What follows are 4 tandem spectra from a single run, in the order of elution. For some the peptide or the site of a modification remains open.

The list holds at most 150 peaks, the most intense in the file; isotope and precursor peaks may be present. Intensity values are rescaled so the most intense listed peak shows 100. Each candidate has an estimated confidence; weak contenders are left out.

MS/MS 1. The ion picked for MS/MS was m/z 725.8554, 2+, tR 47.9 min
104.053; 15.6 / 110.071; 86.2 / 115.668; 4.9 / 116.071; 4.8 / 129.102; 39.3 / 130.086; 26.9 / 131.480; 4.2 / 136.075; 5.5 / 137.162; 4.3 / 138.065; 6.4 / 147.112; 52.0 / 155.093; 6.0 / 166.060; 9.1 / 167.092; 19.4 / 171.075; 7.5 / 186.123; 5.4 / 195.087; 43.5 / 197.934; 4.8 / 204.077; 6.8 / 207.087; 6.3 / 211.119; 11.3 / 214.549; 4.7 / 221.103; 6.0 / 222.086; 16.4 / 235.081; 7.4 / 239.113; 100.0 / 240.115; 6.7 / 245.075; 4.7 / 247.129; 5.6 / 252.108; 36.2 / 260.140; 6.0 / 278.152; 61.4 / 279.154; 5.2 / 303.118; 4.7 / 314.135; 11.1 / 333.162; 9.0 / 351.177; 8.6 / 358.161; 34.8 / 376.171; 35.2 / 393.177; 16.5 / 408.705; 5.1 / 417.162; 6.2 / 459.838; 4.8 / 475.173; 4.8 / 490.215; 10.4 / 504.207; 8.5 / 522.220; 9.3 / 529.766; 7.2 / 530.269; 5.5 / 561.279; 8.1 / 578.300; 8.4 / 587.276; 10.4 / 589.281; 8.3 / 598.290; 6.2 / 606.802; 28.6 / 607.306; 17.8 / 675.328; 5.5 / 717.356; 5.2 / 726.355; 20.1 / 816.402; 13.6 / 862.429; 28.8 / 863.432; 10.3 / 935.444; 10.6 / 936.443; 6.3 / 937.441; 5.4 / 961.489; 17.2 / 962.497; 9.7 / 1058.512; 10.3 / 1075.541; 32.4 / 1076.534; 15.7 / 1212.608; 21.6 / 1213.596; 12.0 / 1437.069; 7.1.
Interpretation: no confident match

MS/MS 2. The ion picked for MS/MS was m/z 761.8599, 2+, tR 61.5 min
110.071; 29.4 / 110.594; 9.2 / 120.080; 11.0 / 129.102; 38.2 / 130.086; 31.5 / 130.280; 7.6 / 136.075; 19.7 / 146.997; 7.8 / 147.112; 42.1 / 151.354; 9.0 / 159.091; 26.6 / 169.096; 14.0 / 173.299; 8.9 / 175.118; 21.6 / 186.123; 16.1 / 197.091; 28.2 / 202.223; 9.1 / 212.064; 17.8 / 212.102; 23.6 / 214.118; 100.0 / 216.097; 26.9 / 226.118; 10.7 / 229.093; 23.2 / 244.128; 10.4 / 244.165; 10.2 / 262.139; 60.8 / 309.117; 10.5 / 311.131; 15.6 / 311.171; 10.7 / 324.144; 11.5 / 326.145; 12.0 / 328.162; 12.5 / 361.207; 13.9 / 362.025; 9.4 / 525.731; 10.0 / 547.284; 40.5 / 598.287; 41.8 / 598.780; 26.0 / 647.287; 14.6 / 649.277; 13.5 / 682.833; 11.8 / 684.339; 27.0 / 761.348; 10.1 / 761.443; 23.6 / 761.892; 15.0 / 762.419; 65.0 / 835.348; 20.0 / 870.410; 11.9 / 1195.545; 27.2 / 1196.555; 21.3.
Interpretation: VNNPNNWHWVDK (99%)
Theoretical neutral mass: 1521.7113 Da
Peak annotations: b2 214.118 | y2 262.139 | y1 147.112 | y9^2+ 598.287 | y4 547.284 | y1-H2O 129.102 | y1-NH3 130.086 | Imm-H 110.071 | b2-NH3 197.091 | y9 1195.545 | y5 684.339 | Imm-W 159.091 | internal NP 212.102 | internal NN 229.093 | y9 M+1 1196.555 | a2 186.123 | b3-NH3 311.131 | y3 361.207 | internal PNNWH 649.277 | b3 328.162 | internal NNP 326.145 | y6 870.410 | internal WH 324.144 | y2-H2O 244.128

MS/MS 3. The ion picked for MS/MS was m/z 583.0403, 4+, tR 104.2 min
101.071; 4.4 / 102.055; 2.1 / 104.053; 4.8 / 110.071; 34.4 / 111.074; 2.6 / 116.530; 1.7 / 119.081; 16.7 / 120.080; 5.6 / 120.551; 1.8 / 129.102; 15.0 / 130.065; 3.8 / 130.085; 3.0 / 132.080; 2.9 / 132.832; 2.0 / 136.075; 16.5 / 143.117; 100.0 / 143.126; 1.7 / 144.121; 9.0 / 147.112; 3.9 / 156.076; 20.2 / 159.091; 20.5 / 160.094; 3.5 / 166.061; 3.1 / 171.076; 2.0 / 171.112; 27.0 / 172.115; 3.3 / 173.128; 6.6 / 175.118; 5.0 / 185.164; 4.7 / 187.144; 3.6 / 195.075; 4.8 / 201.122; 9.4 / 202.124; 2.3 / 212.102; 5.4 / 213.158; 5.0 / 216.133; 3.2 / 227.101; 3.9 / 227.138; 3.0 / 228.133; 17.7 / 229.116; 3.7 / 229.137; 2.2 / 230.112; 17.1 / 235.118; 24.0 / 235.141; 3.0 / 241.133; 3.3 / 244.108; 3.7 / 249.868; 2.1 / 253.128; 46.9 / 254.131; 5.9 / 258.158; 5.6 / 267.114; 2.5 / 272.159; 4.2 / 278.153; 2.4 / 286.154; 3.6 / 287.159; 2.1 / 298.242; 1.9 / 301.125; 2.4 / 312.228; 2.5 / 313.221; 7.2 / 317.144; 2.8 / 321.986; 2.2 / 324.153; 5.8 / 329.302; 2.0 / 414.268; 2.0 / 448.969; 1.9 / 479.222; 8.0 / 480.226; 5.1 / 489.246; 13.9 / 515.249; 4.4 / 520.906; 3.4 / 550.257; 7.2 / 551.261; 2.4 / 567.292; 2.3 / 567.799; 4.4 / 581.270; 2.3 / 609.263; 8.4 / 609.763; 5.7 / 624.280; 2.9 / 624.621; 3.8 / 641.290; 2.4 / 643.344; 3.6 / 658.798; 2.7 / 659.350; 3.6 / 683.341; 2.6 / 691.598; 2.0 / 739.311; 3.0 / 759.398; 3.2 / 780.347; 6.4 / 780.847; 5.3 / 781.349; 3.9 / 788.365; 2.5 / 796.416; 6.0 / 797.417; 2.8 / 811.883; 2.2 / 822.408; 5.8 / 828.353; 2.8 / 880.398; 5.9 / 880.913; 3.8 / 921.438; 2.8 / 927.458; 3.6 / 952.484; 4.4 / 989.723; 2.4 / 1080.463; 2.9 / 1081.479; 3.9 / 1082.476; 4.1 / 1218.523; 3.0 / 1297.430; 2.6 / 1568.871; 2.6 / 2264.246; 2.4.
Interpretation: GLGITQSLGWVHYETHAPEPH (99%)
Theoretical neutral mass: 2328.1287 Da
Peak annotations: a2 143.117 | y2 253.128 | Imm-H 110.071 | b2 171.112 | y2-H2O 235.118 | Imm-W 159.091 | y1 156.076 | b3 228.133 | internal TQ 230.112 | Imm-Y 136.075 | internal SL 201.122 | a2 M+1 144.121 | y10^2+ 609.263 | y4 479.222 | y5 550.257 | internal SL-CO 173.128 | y13^2+ 780.347 | y2 M+1 254.131 | y15^2+ 880.398 | internal PEP 324.153 | y10^2+ M+1 609.763 | internal WV-CO 258.158 | internal TQ-H2O 212.102 | y13^2+ M+1 780.847 | y4 M+1 480.226 | Imm-Q 101.071 | internal GIT 272.159 | internal PE 227.101 | y13^2+ M+2 781.349 | internal GW 244.108 | internal WV 286.154 | Imm-W M+1 160.094 | b2 M+1 172.115 | y9 1080.463 | internal TQS 317.144 | y11^2+ 658.798 | Imm-H M+1 111.074 | y7 788.365 | internal HY 301.125 | y5 M+1 551.261 | internal SL M+1 202.124 | b3 M+1 229.137 | Imm-E 102.055

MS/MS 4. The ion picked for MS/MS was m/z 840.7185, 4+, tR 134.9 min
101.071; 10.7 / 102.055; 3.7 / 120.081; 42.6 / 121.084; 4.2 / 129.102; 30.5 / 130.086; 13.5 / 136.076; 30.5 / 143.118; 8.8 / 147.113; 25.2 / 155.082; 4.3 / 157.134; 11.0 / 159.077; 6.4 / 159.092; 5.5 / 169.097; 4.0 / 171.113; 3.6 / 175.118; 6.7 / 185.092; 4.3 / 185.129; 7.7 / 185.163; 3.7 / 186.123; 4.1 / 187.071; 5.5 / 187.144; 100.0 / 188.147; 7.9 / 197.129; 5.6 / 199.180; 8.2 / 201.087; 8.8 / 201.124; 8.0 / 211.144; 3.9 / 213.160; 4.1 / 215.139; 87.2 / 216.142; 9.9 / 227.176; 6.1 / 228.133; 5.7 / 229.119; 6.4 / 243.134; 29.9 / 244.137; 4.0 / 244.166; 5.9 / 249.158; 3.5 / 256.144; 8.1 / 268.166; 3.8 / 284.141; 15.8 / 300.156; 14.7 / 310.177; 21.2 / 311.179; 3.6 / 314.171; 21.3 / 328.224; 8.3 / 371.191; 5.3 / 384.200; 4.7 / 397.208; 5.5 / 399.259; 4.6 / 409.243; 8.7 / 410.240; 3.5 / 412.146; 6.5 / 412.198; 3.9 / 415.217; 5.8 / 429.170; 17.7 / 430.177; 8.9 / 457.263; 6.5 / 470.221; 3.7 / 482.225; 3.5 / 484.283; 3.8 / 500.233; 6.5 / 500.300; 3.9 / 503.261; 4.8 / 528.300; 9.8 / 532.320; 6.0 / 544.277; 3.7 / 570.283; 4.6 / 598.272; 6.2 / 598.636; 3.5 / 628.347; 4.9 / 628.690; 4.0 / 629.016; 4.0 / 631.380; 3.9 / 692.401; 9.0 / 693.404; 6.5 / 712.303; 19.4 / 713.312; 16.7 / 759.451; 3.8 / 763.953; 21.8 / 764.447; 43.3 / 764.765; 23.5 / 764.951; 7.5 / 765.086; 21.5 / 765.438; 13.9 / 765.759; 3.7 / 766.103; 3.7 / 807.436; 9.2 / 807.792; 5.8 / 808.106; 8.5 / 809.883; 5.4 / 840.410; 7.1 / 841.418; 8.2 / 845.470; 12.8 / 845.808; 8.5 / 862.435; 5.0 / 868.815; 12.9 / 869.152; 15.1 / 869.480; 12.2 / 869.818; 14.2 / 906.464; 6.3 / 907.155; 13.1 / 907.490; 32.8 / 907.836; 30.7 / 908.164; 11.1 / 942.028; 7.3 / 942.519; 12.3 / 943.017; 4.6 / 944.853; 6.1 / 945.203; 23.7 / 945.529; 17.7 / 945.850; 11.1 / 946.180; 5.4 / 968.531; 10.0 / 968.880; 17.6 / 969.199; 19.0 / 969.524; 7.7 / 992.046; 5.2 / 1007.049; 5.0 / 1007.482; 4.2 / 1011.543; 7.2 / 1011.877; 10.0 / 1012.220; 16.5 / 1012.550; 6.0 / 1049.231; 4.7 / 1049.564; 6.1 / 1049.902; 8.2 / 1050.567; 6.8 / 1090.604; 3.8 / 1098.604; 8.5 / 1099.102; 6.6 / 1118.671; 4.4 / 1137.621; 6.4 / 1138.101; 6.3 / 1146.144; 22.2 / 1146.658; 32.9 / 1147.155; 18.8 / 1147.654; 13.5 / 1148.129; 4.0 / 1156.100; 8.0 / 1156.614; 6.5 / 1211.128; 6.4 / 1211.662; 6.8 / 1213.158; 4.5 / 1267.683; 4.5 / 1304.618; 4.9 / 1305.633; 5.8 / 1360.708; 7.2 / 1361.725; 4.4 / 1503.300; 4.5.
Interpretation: TLLEAIDAIEPPTRPTDK[+57.0215]PLRLPLQDVYK (30%) or anything else (70%)
Peak annotations: a2 187.144 | b2 215.139 | y19^3+ 764.447 | y23^3+ M+1 907.490 | y1-H2O 129.102 | Imm-Y 136.076 | y1 147.113 | y19^2+ 1146.144 | y12^2+ 763.953 | internal LEA 314.171 | y2 310.177 | y26^3+ M+2 1012.220 | y22^3+ M+1 869.152 | internal AID 300.156 | y22^3+ M+3 869.818 | y1-NH3 130.086 | y23^3+ 907.155 | y22^3+ 868.815 | y22^3+ M+2 869.480 | Imm-Q 101.071 | y25^3+ 968.531 | y26^3+ M+1 1011.877 | b2 M+1 216.142 | b5 528.300 | y20^3+ 807.436 | y3 409.243 | b3 328.224 | y27^3+ M+2 1049.902 | a2 M+1 188.147 | y26^3+ 1011.543 | b4 457.263 | y19-NH3^2+ 1137.621 | y27^3+ M+1 1049.564 | y24^3+ 944.853 | y26^3+ M+3 1012.550 | b2-H2O 197.129 | internal AIDA 371.191 | y27^3+ 1049.231 | Imm-E 102.055 | y2 M+1 311.179

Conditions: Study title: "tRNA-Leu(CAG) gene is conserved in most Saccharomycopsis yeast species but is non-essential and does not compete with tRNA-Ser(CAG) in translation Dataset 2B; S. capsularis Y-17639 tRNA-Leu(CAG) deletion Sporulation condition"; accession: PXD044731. Derived from Saccharomycopsis capsularis. Experimental condition: strain: NRRL Y-17639; genotype: tRNA-Leu(CAG) deletion; material: cells; treatment: sporulation condition; medium: YM agar; time: 24 days at 25 °C. The proteins were cleaved with trypsin. Fragmentation was carried out by HCD, with Q Exactive as the instrument.